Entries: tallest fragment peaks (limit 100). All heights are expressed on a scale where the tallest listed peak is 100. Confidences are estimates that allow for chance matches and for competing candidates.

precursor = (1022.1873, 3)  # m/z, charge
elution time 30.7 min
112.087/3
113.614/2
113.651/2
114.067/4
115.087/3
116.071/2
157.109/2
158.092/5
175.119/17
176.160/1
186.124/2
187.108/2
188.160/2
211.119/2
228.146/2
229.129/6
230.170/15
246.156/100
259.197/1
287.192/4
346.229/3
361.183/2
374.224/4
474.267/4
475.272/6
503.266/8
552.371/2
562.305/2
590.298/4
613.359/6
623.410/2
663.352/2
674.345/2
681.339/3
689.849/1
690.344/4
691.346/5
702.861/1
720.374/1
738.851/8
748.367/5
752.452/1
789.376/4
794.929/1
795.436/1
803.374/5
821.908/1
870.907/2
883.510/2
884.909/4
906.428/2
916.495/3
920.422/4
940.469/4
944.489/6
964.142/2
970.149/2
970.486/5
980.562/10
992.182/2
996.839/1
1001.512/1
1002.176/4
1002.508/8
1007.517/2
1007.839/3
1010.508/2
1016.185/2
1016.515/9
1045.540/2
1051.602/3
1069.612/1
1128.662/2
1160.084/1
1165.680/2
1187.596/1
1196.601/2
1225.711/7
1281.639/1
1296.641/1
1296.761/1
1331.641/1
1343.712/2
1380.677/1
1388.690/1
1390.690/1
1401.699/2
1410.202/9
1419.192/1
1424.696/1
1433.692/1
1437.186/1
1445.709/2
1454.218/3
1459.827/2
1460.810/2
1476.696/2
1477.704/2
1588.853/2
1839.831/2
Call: [TMT6plex]-GSESTGPVTC[Carbamidomethyl]RDEYAPPK[TMT6plex]AELDAR
Match probability: 0.99
Elemental formula: C124[13C]8H212N34[15N]2O45S; Calculated monoisotopic mass: 3063.5337 Da; Precursor mass error: +2.1 ppm; Explained intensity: 74%; Backbone bonds with an ion: 19 of 23; From protein: Titin (Ttn, A2ASS6); Position in protein: 30817-30840; Precursor neutral mass: 3063.540 Da; Stretches of unproven order: P7-V8, C10-R11, P17-K18, A19-E20
Annotated peaks: {"immonium R-NH3": 112.087, "y_1-H2O": 157.109, "y_1-NH3": 158.092, "y_1": 175.119, "y_2-H2O": 228.146, "y_2-NH3": 229.129, "whole tag": 230.170, "y_2": 246.156, "a_1": 259.197, "b_1": 287.192, "a_2": 346.229, "y_3": 361.183, "b_2": 374.224, "y_4": 474.267, "a_3": 475.272, "b_3": 503.266, "internal PPK[TMT6plex]": 552.371, "a_4": 562.305, "b_4": 590.298, "y_9 2+": 613.359, "internal APPK[TMT6plex]": 623.410, "a_5": 663.352, "y_6": 674.345, "b_11 2+": 681.339, "b_5": 691.346, "a_6": 720.374, "b_12 2+": 738.851, "b_6": 748.367, "internal PPK[TMT6plex]AE": 752.452, "y_12 2+": 794.929, "y_12 2+ M+1": 795.436, "b_13 2+": 803.374, "internal PK[TMT6plex]AELD": 883.510, "b_14 2+": 884.909, "a_8": 916.495, "b_15 2+": 920.422, "b_8": 944.489, "y_15-H2O 2+": 1001.512, "y_15 2+": 1010.508, "parent-H2O 3+": 1016.185, "parent-NH3 3+": 1016.515, "b_9": 1045.540, "y_8": 1128.662, "y_19 2+": 1187.596, "y_9": 1225.711, "y_21 2+": 1281.639, "y_23-H2O 2+": 1380.677, "b_22-NH3 2+": 1401.699, "b_22 2+": 1410.202, "b_23 2+": 1445.709, "b_12": 1476.696, "b_12 M+1": 1477.704, "y_12": 1588.853, "b_15": 1839.831}

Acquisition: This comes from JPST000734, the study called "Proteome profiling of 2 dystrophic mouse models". Sample source (organism): Mus musculus. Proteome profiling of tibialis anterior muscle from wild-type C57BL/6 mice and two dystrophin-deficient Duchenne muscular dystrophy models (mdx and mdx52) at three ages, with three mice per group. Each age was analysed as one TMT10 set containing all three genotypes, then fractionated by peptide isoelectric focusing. Conditions of this sample: strain: C57BL/6 background; material: tibialis anterior muscle; health: mixed: healthy and Duchenne muscular dystrophy models; time: 80 weeks of age; multiplexed genotypes: wild type, mdx, mdx52 (3 mice each); fraction: IEF fraction 47. Enzyme: trypsin. Spectra were recorded on Q Exactive using HCD fragmentation.